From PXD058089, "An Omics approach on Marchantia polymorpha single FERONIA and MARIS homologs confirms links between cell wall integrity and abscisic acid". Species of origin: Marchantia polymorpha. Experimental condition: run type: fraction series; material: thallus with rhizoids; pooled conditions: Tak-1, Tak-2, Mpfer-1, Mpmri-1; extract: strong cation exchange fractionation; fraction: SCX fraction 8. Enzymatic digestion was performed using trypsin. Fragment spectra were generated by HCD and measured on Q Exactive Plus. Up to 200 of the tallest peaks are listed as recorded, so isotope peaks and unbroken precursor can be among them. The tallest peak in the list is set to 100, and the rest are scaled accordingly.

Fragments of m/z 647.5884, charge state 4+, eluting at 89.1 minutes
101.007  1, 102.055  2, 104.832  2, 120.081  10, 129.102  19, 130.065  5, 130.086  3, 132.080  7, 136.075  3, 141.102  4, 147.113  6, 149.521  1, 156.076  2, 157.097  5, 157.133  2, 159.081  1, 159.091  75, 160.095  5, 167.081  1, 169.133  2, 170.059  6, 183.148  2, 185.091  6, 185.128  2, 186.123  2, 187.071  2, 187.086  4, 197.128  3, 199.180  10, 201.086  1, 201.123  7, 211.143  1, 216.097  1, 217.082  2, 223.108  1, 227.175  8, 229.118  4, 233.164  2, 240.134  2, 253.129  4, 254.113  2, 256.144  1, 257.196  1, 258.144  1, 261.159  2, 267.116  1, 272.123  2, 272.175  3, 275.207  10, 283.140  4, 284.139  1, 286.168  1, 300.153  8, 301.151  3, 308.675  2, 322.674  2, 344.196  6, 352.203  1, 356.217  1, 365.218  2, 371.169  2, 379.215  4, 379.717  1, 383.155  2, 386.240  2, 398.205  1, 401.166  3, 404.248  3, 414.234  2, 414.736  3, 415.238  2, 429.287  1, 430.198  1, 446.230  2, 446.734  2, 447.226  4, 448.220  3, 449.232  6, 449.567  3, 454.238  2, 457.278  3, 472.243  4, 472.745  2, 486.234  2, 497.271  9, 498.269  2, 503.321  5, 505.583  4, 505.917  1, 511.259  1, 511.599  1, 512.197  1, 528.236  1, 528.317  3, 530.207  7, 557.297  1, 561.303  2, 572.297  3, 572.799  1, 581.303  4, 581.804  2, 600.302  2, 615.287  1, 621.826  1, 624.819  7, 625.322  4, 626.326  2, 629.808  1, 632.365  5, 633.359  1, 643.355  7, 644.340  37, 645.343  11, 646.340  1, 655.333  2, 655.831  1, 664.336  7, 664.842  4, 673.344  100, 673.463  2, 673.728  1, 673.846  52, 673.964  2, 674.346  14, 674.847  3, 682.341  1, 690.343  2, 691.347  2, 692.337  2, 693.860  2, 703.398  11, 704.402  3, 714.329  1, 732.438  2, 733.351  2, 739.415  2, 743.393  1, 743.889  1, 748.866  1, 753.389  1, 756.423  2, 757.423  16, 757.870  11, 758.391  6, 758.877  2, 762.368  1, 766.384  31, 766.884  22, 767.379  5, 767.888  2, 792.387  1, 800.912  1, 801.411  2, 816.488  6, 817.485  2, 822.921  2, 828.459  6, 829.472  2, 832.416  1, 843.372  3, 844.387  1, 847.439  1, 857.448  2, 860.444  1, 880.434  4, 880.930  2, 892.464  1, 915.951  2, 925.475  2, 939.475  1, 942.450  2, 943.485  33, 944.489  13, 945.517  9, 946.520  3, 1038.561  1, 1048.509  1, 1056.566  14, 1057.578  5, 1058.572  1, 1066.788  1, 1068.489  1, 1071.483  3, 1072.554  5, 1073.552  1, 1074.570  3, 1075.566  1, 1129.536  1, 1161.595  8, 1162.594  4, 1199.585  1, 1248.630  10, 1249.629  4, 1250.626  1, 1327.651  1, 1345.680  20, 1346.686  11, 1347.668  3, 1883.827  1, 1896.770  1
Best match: DGKPVFLADIWPSSEEIAEVEKK (very strong, 99%)
Modified residues: none
Molecular formula: C118H183N27O38
Monoisotopic mass: 2586.3217 Da
Mass error: +1.1 ppm
Order not fixed by the main ion series: D1-K3
Ion assignments: imm. E = 102.06; imm. F = 120.08; y1-H2O = 129.10; y1-NH3 = 130.09; y1 = 147.11; internal-PS-CO = 157.10; internal-LA-CO = 157.13; imm. W = 159.09; imm. W isotope = 160.10; internal-PS-H2O = 167.08; internal-PV-CO = 169.13; internal-PS = 185.09; internal-LA = 185.13; internal-GK = 186.12; internal-AD = 187.07; internal-PV = 197.13; internal-AE = 201.09; internal-DI-CO = 201.12; internal-SE = 217.08; internal-DI = 229.12; internal-FL-CO = 233.16; b5-H2O++ = 240.13; internal-PSS-H2O = 254.11; internal-WP-CO = 256.14; y2-H2O = 257.20; internal-EK = 258.14; internal-FL = 261.16; internal-PSS = 272.12; y2 = 275.21; b3-H2O = 283.14; internal-WP = 284.14; internal-LAD = 300.15; b3 = 301.15; b6++ = 322.67; internal-PVF = 344.20; y6++ = 352.20; internal-WPS = 371.17; b7++ = 379.22; b7++ isotope = 379.72; y3-H2O = 386.24; b4 = 398.21; internal-PSSE = 401.17; y3 = 404.25; b8++ = 414.74; b8++ isotope = 415.24; internal-FLAD = 447.23; y12+++ = 449.23; y12+++ isotope = 449.57; internal-PVFL = 457.28; b9++ = 472.24; b9++ isotope = 472.75; internal-ADIW = 486.23; b5 = 497.27; y4 = 503.32; y13+++ = 511.26; internal-PVFLA = 528.32; internal-PSSEE = 530.21; y10-H2O++ = 572.30; y10-H2O++ isotope = 572.80; y10++ = 581.30; y10++ isotope = 581.80; b11++ = 621.83; y11++ = 624.82; y11++ isotope = 625.32; y5 = 632.37; b6 = 644.34; b6 isotope = 645.34; b6 2nd isotope = 646.34; y12-H2O++ = 664.34; y12-H2O++ isotope = 664.84; y12++ = 673.34; y12++ isotope = 673.85; y12++ 2nd isotope = 674.35; y12++ 3rd isotope = 674.85; y6 = 703.40; y6 isotope = 704.40; b7-H2O = 739.42; b14-NH3++ = 748.87; b7 = 757.42; y13-NH3++ = 757.87; y13++ = 766.38; y13++ isotope = 766.88; y13++ 2nd isotope = 767.38; y13++ 3rd isotope = 767.89; y7 = 816.49; y7 isotope = 817.49; y14++ = 822.92; b8 = 828.46; y15++ = 880.43; y15++ isotope = 880.93; y16++ = 915.95; b9-H2O = 925.48; b9 = 943.49; b9 isotope = 944.49; y8 = 945.52; y8 isotope = 946.52; b10-H2O = 1038.56; b10 = 1056.57; b10 isotope = 1057.58; b10 2nd isotope = 1058.57; y9 = 1074.57; y9 isotope = 1075.57; y10 = 1161.60; y10 isotope = 1162.59; y11 = 1248.63; y11 isotope = 1249.63; y11 2nd isotope = 1250.63; y12 = 1345.68; y12 isotope = 1346.69